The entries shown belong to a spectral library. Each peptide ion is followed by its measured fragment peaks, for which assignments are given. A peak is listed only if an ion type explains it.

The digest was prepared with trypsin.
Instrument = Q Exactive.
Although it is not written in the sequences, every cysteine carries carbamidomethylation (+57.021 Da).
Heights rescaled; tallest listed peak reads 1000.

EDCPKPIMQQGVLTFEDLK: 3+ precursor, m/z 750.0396
mass=183.149;height=117 internal PI-CO
mass=187.144;height=80 internal LT-CO
mass=211.144;height=84 internal PI
mass=215.139;height=43 internal LT
mass=221.128;height=59 internal TF-CO
mass=226.155;height=281 internal PK
mass=227.066;height=76 b2-H2O
mass=245.077;height=67 b2
mass=249.123;height=81 internal TF
mass=260.107;height=83 internal MQ
mass=260.197;height=204 y2
mass=277.118;height=46 internal FE
mass=342.186;height=47 internal PIM
mass=375.224;height=132 y3
mass=386.187;height=44 internal CPK
mass=387.097;height=197 b3-H2O
mass=392.145;height=160 internal FED
mass=405.108;height=120 b3
mass=436.293;height=114 internal PKPI
mass=470.244;height=81 internal PIMQ
mass=486.259;height=55 y4-H2O
mass=493.193;height=153 internal TFED
mass=504.267;height=119 y4
mass=567.333;height=276 internal PKPIM
mass=651.336;height=313 y5
mass=695.392;height=127 internal PKPIMQ
mass=709.299;height=47 b6-H2O
mass=734.371;height=59 y6-H2O
mass=752.382;height=672 y6
mass=812.400;height=51 a7
mass=822.383;height=425 b7-H2O
mass=840.395;height=222 b7
mass=847.458;height=86 y7-H2O
mass=865.467;height=1000 y7
mass=953.422;height=191 b8-H2O
mass=964.539;height=106 y8
mass=971.433;height=250 b8
mass=1021.557;height=706 y9
mass=1099.494;height=131 b9
mass=1131.607;height=46 y10-H2O
mass=1132.597;height=172 y10-NH3
mass=1149.614;height=73 y10
mass=1259.664;height=43 y11-H2O
mass=1260.650;height=76 y11-NH3
mass=1266.556;height=70 b11-H2O
mass=1284.565;height=148 b11
Chance of being right: 99%